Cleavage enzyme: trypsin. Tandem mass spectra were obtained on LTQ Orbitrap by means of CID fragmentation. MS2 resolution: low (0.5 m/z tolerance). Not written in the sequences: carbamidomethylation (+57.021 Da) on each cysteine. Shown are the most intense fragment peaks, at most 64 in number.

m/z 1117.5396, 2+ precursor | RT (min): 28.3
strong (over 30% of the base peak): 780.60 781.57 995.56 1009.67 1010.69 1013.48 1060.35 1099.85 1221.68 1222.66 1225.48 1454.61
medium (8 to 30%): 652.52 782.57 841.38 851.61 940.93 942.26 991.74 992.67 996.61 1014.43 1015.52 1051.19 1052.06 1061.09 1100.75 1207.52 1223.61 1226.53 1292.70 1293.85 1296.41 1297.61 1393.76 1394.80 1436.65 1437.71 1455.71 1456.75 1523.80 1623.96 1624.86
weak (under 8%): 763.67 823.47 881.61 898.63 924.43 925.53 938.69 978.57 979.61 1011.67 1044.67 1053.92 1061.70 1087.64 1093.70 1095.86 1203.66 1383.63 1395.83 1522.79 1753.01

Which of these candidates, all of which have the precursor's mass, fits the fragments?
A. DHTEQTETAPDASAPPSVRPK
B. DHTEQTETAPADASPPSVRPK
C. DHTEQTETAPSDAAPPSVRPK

Answer: A (DHTEQTETAPDASAPPSVRPK). The matched b and y ions number 21 for A, 18 for B and 17 for C.

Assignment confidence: almost certain
Fragment annotation:
y7: 780.60
y7 M+1: 781.57
b7-H2O: 823.47
b7: 841.38
y8: 851.61
b8-H2O: 924.43
b8-H2O M+1: 925.53
y9: 938.69
y18²⁺: 940.93
b8: 942.26
y19²⁺: 991.74
y10: 1009.67
y10 M+1: 1010.69
b9: 1013.48
b9 M+1: 1014.43
b20²⁺: 1044.67
y20-H2O²⁺: 1051.19
y20²⁺: 1060.35
y12-H2O: 1203.66
b11-H2O: 1207.52
y12: 1221.68
y12 M+1: 1222.66
b11: 1225.48
b11 M+1: 1226.53
y13: 1292.70
y13 M+1: 1293.85
b12: 1296.41
b12 M+1: 1297.61
b13: 1383.63
y14: 1393.76
y14 M+1: 1394.80
b14-H2O: 1436.65
b14-H2O M+1: 1437.71
b14: 1454.61
b14 M+1: 1455.71
y15: 1522.79
y16: 1623.96
y16 M+1: 1624.86